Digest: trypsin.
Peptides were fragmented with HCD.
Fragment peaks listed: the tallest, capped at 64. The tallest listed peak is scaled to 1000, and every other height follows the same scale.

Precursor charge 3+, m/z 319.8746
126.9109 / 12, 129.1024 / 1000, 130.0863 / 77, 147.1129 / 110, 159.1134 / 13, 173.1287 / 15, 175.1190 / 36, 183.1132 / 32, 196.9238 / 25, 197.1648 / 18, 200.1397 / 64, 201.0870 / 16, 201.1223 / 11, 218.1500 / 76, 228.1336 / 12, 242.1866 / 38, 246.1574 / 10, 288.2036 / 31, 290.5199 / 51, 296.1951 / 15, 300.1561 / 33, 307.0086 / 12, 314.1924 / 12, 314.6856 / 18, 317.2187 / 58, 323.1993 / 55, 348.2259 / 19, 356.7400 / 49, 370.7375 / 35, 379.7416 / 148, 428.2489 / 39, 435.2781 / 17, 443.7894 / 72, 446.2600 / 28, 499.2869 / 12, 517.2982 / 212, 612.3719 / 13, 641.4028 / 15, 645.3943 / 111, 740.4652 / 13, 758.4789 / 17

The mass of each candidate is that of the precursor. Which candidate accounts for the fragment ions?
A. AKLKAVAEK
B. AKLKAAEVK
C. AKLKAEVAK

Option C. Ion matches (b and y): 9 for A, 9 for B and 15 for C.

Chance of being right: 99%
Annotation: 129.1024 (y1-H2O), 517.2982 (y5), 379.7416 (y7^2), 645.3943 (y6), 147.1129 (y1), 130.0863 (y1-NH3), 218.1500 (y2), 443.7894 (y8^2), 200.1397 (b2), 317.2187 (y3), 323.1993 (y6^2), 428.2489 (y4-H2O), 242.1866 (int(KL)), 370.7375 (b7^2), 300.1561 (int(AEV)), 183.1132 (b2-NH3), 446.2600 (y4), 314.6856 (y6-NH3^2), 435.2781 (y8-NH3^2), 758.4789 (y7), 201.0870 (int(AE)), 296.1951 (b3-NH3), 641.4028 (b6), 740.4652 (b7), 159.1134 (y3^2), 314.1924 (y6-H2O^2), 499.2869 (y5-H2O), 201.1223 (y2-NH3)